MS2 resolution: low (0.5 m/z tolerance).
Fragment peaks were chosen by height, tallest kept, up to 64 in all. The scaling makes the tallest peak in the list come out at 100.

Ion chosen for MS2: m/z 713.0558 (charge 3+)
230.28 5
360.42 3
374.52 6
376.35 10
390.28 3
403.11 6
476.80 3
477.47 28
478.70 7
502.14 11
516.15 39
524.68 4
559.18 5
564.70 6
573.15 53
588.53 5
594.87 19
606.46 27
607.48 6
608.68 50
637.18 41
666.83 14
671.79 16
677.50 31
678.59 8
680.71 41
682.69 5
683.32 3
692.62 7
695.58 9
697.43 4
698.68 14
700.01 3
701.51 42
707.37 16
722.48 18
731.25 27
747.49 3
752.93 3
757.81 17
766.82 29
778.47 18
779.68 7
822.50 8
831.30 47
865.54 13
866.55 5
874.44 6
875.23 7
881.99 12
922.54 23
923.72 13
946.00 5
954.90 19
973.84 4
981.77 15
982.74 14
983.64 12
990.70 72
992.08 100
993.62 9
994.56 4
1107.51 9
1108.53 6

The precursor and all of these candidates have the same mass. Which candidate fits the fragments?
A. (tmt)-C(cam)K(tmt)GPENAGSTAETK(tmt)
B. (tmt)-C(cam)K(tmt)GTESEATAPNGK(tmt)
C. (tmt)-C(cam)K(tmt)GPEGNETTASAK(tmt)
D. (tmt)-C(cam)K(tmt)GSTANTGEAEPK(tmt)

A - (tmt)-C(cam)K(tmt)GPENAGSTAETK(tmt). b and y ions that find a matching peak: 23 for A, 7 for B, 10 for C and 9 for D.

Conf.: 0.99
Matched peaks:
376.35  y1
477.47  y2
606.46  y3
677.50  y4
778.47  y5
865.54  y6
922.54  y7
993.62  y8
390.28  b1
747.49  b2
374.52  b2++
516.15  b5++
573.15  b6++
608.68  b7++
637.18  b8++
680.71  b9++
731.25  b10++
766.82  b11++
831.30  b12++
588.53  y3-H2O
707.37  p-H2O+++
607.48  y3 iso1
678.59  y4 iso1
866.55  y6 iso1
923.72  y7 iso1
994.56  y8 iso1